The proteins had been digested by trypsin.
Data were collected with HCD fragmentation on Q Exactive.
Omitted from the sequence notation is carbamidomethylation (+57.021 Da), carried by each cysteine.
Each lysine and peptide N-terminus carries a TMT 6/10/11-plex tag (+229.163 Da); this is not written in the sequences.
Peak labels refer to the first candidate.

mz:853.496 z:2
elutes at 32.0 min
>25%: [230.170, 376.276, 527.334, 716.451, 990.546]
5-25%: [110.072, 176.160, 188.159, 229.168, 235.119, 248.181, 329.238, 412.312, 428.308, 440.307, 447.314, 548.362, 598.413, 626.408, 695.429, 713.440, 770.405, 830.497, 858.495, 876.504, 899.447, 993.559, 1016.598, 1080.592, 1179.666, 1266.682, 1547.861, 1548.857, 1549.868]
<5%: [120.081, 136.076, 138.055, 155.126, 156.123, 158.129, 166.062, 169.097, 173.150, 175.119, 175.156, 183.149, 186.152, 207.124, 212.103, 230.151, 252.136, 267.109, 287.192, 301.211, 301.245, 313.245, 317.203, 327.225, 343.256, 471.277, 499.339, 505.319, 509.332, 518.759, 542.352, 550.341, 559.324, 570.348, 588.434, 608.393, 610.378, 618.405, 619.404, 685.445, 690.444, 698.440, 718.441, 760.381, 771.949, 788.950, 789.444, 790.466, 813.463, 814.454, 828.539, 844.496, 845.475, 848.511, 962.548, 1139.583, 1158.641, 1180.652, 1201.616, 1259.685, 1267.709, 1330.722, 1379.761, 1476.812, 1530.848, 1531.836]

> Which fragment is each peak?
[(376.276, "y1"), (447.314, "y2"), (548.362, "y3"), (619.404, "y4"), (716.451, "y5"), (830.497, "y6"), (993.559, "y7"), (1080.592, "y8"), (1179.666, "y9"), (1266.682, "y10"), (327.225, "b1"), (440.307, "b2"), (527.334, "b3"), (626.408, "b4"), (713.440, "b5"), (876.504, "b6"), (990.546, "b7"), (1158.641, "b9"), (1259.685, "b10"), (1330.722, "b11"), (698.440, "y5-H2O"), (813.463, "y6-NH3"), (509.332, "b3-H2O"), (608.393, "b4-H2O"), (695.429, "b5-H2O"), (858.495, "b6-H2O"), (412.312, "a2"), (499.339, "a3"), (598.413, "a4"), (685.445, "a5"), (848.511, "a6"), (962.548, "a7"), (844.496, "p-H2O^2"), (169.097, "int PA"), (212.103, "int NP"), (136.076, "imm Y"), (230.170, "intact tag")]

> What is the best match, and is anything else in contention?
PISVSYNPATAK, 0.99

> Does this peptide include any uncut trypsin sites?
There are none.

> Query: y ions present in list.
y1, y2, y3, y4, y5, y6, y7, y8, y9 and y10.